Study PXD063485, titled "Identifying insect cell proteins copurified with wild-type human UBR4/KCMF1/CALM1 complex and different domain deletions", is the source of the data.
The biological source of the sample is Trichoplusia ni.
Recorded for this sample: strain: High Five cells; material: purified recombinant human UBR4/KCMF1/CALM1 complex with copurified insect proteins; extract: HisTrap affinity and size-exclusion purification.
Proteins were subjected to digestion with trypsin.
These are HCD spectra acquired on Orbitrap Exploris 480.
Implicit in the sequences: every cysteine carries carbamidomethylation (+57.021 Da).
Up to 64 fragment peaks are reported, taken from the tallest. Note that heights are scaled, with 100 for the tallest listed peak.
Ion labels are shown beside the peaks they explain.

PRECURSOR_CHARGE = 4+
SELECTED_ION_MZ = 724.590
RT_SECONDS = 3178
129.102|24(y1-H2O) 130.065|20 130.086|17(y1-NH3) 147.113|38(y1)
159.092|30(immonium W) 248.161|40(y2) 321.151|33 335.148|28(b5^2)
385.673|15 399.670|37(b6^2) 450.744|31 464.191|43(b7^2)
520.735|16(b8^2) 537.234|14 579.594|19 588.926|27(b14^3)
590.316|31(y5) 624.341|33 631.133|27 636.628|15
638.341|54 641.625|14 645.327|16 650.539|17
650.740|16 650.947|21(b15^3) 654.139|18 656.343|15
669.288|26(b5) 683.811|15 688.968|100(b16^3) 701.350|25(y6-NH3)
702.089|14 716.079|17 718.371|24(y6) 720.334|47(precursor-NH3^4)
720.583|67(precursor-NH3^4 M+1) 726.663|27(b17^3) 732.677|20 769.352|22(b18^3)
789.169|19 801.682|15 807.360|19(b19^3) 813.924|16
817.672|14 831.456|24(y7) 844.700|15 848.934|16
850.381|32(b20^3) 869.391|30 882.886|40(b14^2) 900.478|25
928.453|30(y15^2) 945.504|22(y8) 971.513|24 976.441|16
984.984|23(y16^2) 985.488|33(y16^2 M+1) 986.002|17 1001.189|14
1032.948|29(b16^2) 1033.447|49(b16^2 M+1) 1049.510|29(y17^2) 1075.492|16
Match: CRSQHEELCHRDGVWNLQNEVTK
How sure: 99%
Other possibilities: -
Mods: only the fixed ones | Elemental formula: C119H187N41O40S2 | Calculated monoisotopic mass: 2894.3300 Da | Share of listed intensity explained: 61% | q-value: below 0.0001 | From protein: Pre-mRNA-processing-splicing factor 8 (LOC113502029, A0A7E5WFK0) | Protein positions: 1227-1249 | Organism: Trichoplusia ni | Order not fixed by the main ion series: C1-H5, C9-V14